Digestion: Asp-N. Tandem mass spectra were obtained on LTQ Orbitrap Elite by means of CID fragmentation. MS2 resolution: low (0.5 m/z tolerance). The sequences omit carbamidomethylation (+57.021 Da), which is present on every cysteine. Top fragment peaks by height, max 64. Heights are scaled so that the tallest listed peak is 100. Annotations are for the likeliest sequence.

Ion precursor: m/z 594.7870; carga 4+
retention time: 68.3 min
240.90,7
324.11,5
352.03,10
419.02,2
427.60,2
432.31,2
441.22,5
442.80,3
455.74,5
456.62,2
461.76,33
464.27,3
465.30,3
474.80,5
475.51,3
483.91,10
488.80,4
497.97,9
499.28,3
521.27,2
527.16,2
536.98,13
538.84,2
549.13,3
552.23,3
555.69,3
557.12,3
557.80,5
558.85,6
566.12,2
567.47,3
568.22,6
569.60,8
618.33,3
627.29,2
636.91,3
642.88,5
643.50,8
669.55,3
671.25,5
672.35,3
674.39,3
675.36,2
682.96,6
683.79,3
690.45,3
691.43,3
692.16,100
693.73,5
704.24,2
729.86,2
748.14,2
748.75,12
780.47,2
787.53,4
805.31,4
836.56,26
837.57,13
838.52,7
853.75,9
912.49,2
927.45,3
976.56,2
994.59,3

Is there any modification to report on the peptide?
Yes, the peptide bears acetylation on the N-terminus and oxidation on M1.

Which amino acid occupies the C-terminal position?
Glutamate, i.e. E.

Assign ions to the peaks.
y6 at 780.47, y7 at 927.45, y11^2+ at 643.50, y12^2+ at 692.16, y12^3+ at 461.76, y13^2+ at 748.75, y15^2+ at 853.75, y15^3+ at 569.60, b5 at 671.25, b8 at 994.59, b8^2+ at 497.97, b13^3+ at 483.91, b4-H2O at 552.23, y4 or y14^3+ at 536.98

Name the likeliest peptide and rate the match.
(+42.01)-M(+15.99)DKHTPLLPGDSVFSRCKTE
Match probability: 0.98
Other contenders: nothing close

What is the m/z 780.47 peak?
Peak m/z 780.47 -> y6: the last 6 residues (SRCKTE), charge 1+.

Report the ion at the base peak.
The identity of the m/z 692.16 peak is y12^2+: the last 12 residues (PGDSVFSRCKTE), charge 2+.